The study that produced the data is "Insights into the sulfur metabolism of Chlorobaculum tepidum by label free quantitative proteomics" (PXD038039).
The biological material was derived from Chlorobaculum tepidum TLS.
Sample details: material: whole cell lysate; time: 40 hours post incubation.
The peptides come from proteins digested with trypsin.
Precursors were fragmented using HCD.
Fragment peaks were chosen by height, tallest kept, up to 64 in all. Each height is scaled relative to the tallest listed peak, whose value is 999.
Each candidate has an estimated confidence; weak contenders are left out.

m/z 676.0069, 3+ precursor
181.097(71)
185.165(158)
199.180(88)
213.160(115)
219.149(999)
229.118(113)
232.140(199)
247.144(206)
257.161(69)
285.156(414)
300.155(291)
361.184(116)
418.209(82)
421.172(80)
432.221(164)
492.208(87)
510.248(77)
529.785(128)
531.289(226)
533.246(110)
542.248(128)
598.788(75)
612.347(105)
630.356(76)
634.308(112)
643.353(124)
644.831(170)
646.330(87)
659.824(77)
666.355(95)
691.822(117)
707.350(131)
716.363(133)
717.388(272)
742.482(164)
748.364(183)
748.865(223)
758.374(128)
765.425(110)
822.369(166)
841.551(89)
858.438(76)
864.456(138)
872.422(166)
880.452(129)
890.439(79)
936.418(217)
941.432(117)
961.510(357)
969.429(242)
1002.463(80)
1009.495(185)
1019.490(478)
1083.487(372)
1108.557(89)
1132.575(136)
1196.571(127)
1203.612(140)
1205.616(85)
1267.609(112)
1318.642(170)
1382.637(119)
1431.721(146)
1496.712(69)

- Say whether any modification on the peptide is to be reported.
  Yes, the peptide is modified: oxidation on M13.

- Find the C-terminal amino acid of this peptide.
  Residue: arginine (R).

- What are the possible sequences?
  #1 FVNGILDAIFNDM[Oxidation]KAEGR - 99%

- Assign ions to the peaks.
  181.097	y3++
219.149	a2
232.140	y2
247.144	b2
285.156	int NGI
300.155	int LDA
361.184	b3
418.209	b4
432.221	y4
510.248	y9-CH4SO++
531.289	b5
533.246	y9-H2O++
542.248	y9++
598.788	y10++
634.308	y11++
643.353	y6-CH4SO
659.824	y12-CH4SO++
691.822	y12++
707.350	y6
716.363	y13-CH4SO++
748.364	y13++
748.865	y13++ iso1
758.374	y7-CH4SO
822.369	y7
858.438	y16-CH4SO++
872.422	y8-CH4SO
890.439	y16++
936.418	y8
1019.490	y9-CH4SO
1083.487	y9
1132.575	y10-CH4SO
1196.571	y10
1203.612	y11-CH4SO
1267.609	y11
1318.642	y12-CH4SO
1382.637	y12
1431.721	y13-CH4SO
Likely co-fragmented peptide: FM[Oxidation]LHYNFPPFSVGEIGR/3 at m/z 676.33, with y6 630.356, y7 717.388, y8 864.456, y9 961.510, b7 969.429